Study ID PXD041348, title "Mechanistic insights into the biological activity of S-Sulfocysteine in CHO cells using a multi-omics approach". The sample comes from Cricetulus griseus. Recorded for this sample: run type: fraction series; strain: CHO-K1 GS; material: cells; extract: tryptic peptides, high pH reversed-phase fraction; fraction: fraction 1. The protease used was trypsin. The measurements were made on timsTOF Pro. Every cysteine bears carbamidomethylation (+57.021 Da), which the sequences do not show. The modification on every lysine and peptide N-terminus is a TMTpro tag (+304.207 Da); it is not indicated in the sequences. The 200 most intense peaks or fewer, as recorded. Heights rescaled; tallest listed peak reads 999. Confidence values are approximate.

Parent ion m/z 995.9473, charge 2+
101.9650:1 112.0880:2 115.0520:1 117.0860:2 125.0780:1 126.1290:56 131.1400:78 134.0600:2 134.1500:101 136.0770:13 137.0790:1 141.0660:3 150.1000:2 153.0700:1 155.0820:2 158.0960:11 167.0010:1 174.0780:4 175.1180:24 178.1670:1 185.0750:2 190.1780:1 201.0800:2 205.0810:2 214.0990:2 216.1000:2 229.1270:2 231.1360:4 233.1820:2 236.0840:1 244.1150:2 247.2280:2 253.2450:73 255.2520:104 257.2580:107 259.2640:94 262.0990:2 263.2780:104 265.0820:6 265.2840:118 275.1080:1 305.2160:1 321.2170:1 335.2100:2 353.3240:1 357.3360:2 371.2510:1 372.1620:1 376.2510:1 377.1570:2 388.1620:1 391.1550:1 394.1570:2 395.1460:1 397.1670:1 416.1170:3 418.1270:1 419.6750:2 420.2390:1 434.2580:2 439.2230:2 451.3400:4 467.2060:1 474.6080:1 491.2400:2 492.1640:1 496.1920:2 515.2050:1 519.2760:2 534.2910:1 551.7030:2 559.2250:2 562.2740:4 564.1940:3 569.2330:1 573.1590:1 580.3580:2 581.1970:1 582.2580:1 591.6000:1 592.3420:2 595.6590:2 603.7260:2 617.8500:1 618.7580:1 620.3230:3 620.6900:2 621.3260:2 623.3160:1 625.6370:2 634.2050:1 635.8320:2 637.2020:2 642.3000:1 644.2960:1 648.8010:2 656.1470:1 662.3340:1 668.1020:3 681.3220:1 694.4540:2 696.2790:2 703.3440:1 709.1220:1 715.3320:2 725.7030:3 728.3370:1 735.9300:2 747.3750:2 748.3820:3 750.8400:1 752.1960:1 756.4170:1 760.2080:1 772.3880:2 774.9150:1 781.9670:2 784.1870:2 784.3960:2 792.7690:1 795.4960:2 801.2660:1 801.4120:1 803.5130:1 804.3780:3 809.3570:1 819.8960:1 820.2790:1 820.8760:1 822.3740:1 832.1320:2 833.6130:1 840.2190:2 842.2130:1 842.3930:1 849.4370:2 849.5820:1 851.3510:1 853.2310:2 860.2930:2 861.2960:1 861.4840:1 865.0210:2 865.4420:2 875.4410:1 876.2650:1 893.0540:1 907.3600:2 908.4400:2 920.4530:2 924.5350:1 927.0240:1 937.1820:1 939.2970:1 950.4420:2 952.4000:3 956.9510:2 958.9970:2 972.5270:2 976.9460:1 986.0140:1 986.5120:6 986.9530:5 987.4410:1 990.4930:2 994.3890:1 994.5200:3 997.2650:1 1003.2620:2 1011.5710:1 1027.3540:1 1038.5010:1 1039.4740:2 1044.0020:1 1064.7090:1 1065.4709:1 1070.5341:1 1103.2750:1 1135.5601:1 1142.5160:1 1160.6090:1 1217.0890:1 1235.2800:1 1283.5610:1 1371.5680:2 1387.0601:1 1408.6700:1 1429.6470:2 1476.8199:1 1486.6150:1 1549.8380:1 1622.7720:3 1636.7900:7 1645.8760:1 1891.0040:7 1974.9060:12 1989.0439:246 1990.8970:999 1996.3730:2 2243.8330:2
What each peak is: 175.12 y1, 491.24 y4, 562.27 y5, 851.35 y7, 952.40 y8, 1371.57 y12, 1486.62 y13, 434.26 b1, 620.32 b3, 748.38 b4, 1429.65 b10, 229.13 y2-NH3, 1283.56 b9-NH3, 986.95 parent-H2O²⁺, 987.44 parent-NH3²⁺, 1990.90 parent, 112.09 R-NH3 immonium, 136.08 Y immonium, 305.22 whole tag, 126.13 tag reporter, 131.14 tag reporter, 134.15 tag reporter, 137.08 Y immonium M+1, 621.33 b3 M+1
Candidate: EADQGAYTCEAMNAR
Match confidence: tentative
Observed mass: 1989.880 Da